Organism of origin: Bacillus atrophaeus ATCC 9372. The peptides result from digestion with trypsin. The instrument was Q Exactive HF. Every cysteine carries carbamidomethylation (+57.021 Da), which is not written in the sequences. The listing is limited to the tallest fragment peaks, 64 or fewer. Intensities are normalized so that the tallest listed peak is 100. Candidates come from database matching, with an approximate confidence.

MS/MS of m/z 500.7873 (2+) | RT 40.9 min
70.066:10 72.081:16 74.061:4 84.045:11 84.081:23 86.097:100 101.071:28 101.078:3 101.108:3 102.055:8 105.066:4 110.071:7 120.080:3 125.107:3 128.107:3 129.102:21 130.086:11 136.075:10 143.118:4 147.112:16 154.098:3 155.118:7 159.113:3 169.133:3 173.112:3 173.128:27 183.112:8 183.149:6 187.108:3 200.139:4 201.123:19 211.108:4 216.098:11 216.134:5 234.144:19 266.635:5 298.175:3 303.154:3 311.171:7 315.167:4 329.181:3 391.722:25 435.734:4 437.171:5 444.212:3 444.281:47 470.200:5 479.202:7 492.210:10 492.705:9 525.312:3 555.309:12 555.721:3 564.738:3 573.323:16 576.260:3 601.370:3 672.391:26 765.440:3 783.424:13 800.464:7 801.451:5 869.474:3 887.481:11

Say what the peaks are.
y1 +K: 147.11
y2 +S: 234.14
y4 +PI: 444.28
y5 +E: 573.32
y6 +V: 672.39
y8 +SQ: 887.48
b2 +LS: 201.12
b3 +Q: 329.18
y1-H2O: 129.10
y1-NH3: 130.09
y2-H2O: 216.13
y5-H2O: 555.31
y7-NH3: 783.42
y7-H2O²⁺: 391.72
y8-H2O: 869.47
y8-NH3²⁺: 435.73
b2-H2O: 183.11
b3-H2O: 311.17
a2: 173.13
internal-SQ: 216.10
internal-PIS: 298.18
internal-SQV: 315.17
immonium P: 70.07
immonium V: 72.08
immonium E-H2O: 84.05
immonium K-NH3: 84.08
immonium L/I: 86.10
immonium Q: 101.07
immonium K: 101.11
immonium E: 102.06

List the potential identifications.
LSQVEPISK 99%

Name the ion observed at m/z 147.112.
What appears at m/z 147.112 is y1, namely the last residue (K), charge 1+.

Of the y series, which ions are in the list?
y1, y2, y4, y5, y6 and y8.

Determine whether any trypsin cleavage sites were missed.
Zero.

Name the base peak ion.
That peak, m/z 86.097, is immonium L/I: the immonium ion of leucine or isoleucine.